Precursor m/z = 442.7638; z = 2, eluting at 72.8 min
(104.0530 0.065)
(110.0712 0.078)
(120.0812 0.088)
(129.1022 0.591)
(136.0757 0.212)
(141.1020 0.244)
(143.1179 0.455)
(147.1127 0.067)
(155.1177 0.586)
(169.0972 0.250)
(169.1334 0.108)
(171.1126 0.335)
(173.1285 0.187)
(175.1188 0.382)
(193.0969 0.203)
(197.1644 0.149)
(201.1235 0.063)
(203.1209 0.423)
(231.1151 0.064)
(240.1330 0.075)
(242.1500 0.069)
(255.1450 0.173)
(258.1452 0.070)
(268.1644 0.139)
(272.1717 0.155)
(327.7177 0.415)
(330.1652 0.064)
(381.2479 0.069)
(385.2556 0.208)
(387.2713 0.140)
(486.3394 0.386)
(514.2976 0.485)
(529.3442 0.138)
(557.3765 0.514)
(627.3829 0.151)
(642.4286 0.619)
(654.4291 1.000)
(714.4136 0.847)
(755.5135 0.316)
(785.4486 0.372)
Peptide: VASIEIPR
Est. probability: 99%
Modified residues: none
Calculated mass: 883.5127 Da
Error: +0.4 ppm
Intensity explained: 34%
Cleavages seen: 7 of 7
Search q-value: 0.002
Residues whose order the peaks leave open: none
What each peak is: 175.1188 is y1, 272.1717 is y2, 385.2556 is y3, 514.2976 is y4, 627.3829 is y5, 714.4136 is y6, 785.4486 is y7, 171.1126 is b2, 258.1452 is b3, 255.1450 is y2-NH3, 240.1330 is b3-H2O, 143.1179 is a2, 330.1652 is internal-SIE

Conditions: Proteins were proteolysed with trypsin. Acquired on Q Exactive.